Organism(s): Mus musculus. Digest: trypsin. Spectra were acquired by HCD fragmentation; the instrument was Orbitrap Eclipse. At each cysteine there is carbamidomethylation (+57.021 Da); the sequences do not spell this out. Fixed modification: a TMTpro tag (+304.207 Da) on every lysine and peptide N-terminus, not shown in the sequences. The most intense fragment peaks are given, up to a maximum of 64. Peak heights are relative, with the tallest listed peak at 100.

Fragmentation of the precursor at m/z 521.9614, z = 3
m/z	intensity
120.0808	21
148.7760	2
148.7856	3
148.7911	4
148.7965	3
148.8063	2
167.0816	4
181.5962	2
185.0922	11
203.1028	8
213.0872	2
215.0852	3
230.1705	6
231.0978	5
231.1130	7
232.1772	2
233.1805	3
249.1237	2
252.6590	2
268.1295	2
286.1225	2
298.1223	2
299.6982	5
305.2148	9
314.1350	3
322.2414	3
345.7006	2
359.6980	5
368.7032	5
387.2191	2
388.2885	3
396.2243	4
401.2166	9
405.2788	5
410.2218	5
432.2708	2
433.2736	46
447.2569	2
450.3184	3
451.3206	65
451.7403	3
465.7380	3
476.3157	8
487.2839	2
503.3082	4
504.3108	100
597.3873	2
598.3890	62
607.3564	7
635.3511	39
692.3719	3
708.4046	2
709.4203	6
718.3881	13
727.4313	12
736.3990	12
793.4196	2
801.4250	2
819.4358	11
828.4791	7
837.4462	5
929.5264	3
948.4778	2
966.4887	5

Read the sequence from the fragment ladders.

Neutral precursor mass: 1562.862 Da, from m/z 521.9614 at charge 3+.

Series: y; read from: C-terminus; start: water plus a proton (19.018):
y1 451.3206: +432.3028 = K(+304.21)
y2 598.3890: +147.0684 = F
y3 727.4313: +129.0423 = E
y4 828.4791: +101.0478 = T
y5 929.5264: +101.0473 = T
MH+ exceeds the last y ion by 634.34, corresponding to a gap (residues unknown)

b-ion series, N-terminus onward, starting at 1.007 (a proton):
b1 433.2736: +432.2663 = Q with the terminal +304.21
b2 504.3108: +71.0372 = A
b3 635.3511: +131.0403 = M
b4 736.3990: +101.0479 = T
b5 837.4462: +101.0472 = T
b6 966.4887: +129.0425 = E
Last b ion to whole peptide (MH+, less water): 579.37 = a gap consistent with F + K(+304.21)

Peptide match QAMTTEFK; calc. mass 1562.862 Da.

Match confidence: 99%
Marked peaks: 504.3108 -> b2, 451.3206 -> y1, 598.3890 -> y2, 433.2736 -> b1, 635.3511 -> b3, 120.0808 -> imm. F, 718.3881 -> b4-H2O, 727.4313 -> y3, 736.3990 -> b4, 185.0922 -> int TT-H2O, 819.4358 -> b5-H2O, 305.2148 -> cleaved tag, 476.3157 -> a2, 203.1028 -> int TT, 607.3564 -> a3, 828.4791 -> y4, 709.4203 -> y3-H2O, 231.0978 -> int TE, 405.2788 -> a1, 837.4462 -> b5, 966.4887 -> b6, 299.6982 -> y2++, 929.5264 -> y5, 708.4046 -> a4, 213.0872 -> int TE-H2O, 487.2839 -> b2-NH3, 948.4778 -> b6-H2O